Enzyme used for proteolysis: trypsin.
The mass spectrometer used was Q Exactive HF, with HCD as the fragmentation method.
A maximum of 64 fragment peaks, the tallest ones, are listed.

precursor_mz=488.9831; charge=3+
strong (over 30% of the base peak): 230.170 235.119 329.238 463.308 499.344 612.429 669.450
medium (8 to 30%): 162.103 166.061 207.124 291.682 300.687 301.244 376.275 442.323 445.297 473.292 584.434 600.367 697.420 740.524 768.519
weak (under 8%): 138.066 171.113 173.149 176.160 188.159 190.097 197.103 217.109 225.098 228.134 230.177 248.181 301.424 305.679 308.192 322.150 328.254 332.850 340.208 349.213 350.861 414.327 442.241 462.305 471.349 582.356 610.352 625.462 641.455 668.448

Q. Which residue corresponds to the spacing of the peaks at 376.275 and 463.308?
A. A residue mass of 87.032, that of serine (S), matches the observed gap of 87.033.

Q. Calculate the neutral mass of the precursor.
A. With 1.00728 as the proton mass, (m/z − 1.00728) × 3 = 1463.927 Da.

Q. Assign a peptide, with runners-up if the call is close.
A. (+229.16)-VIGLGVPHSK(+229.16) - confident, 99%

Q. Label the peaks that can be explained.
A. internal-IG at 171.113; internal-HS-CO at 197.103; internal-PH-CO at 207.124; internal-HS at 225.098; internal-GLG at 228.134; intact tag at 230.170; internal-PH at 235.119; y3-H2O^2+ at 291.682; y3^2+ at 300.687; a1 at 301.244; internal-PHS at 322.150; b1 at 329.238; y4-H2O^2+ at 340.208; y4^2+ at 349.213; y1 at 376.275; a2 at 414.327; b2 at 442.323; y2-H2O at 445.297; y2 at 463.308; a3 at 471.349; b3 at 499.344; y3-H2O at 582.356; a4 at 584.434; y3 at 600.367; b4 at 612.429; a5 at 641.455; b5 at 669.450; y4 at 697.420; a6 at 740.524; b6 at 768.519